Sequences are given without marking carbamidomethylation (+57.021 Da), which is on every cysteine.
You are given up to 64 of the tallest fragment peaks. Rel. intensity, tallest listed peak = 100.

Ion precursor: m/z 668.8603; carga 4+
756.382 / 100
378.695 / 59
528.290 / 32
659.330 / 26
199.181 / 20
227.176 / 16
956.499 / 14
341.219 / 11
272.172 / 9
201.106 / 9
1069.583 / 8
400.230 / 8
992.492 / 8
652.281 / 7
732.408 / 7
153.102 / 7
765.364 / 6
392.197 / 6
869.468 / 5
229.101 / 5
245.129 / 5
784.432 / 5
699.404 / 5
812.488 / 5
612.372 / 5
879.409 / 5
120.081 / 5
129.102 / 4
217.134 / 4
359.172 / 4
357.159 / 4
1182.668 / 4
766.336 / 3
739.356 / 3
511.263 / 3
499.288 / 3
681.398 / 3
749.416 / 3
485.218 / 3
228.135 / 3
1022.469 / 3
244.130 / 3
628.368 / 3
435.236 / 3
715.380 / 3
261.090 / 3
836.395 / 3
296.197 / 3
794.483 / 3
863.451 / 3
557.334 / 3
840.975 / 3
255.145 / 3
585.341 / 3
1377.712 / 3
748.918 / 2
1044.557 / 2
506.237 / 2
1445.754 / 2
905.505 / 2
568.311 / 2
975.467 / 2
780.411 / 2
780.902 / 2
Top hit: ILNPFFMEIAADKLLSLPMQQPR (very strong)
Modified residues: none
Elemental formula: C123H198N30O32S2
Calculated monoisotopic mass: 2671.4230 Da
Cleavages seen: 17 of 22
Assignments:
120.081: Imm-F
199.181: a2+
201.106: internal PM-CO
217.134: internal PF-CO
227.176: b2+
228.135: internal LN
229.101: internal PM
244.130: internal DK
245.129: internal PF
255.145: y2-NH3+
261.090: internal ME
272.172: y2+
341.219: b3+
357.159: internal PMQ
359.172: internal NPF
378.695: y6++
392.197: internal PFF
400.230: y3+
435.236: y7++
485.218: internal PMQQ
506.237: internal NPFF
511.263: y4-NH3+
528.290: y4+
568.311: b5-NH3+
585.341: b5+
652.281: internal PFFME
659.330: y5+
715.380: b6-NH3+
732.408: b6+
739.356: y6-NH3+
748.918: y13++
749.416: y13++ M+1
756.382: y6+
765.364: internal PFFMEI
784.432: y14++
840.975: y15++
863.451: b7+
869.468: y7+
905.505: y16++
956.499: y8+
975.467: b8-NH3+
992.492: b8+
1044.557: y18++
1069.583: y9+
1182.668: y10+

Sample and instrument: Taxonomy: Homo sapiens. The sample was digested using trypsin. Ion dissociation was performed by HCD.